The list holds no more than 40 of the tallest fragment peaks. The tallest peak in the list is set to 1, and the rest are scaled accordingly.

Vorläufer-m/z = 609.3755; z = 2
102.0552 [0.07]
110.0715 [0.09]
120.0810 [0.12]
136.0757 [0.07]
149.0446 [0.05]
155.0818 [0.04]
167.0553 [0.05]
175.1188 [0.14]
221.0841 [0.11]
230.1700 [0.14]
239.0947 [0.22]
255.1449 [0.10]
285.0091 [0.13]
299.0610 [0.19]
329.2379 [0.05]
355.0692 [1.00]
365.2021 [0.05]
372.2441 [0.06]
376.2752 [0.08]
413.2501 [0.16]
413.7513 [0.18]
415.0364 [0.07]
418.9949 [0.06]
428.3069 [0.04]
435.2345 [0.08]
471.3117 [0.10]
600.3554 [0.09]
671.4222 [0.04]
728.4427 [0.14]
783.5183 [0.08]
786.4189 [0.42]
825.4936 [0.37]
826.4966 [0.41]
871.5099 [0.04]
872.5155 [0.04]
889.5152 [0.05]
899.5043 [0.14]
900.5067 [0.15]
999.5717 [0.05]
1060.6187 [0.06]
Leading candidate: (+229.16)-VVLLEYPR (prob. 90%)
Mods: a TMT 6/10/11-plex tag on the N-terminus | Chemical formula: C55[13C]4H97N12[15N]O14 | Theoretical neutral mass: 1216.7382 Da | Error: -1.5 ppm | Share of listed intensity explained: 17% | Bonds covered: 4 of 7 | Protein match: DUF502 domain-containing protein (DQK91_04355, A0A6P1ZJY6) | Precursor neutral mass: 1216.736 Da
Fragment ions:
imm. E	102.0552
imm. Y	136.0757
y1	175.1188
tag ion	230.1700
y2-NH3	255.1449
b1	329.2379
b2	428.3069
y3	435.2345
b5	783.5183
y7-H2O	871.5099
y7-H2O isotope	872.5155
y7	889.5152

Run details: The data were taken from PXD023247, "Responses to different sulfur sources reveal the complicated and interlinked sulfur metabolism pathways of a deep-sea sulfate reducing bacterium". Sampled organism(s): Oceanidesulfovibrio marinus. Sample conditions: run type: fraction series; strain: CS1; material: cells. For digestion, trypsin was used. Acquisition: HCD on Q Exactive Plus.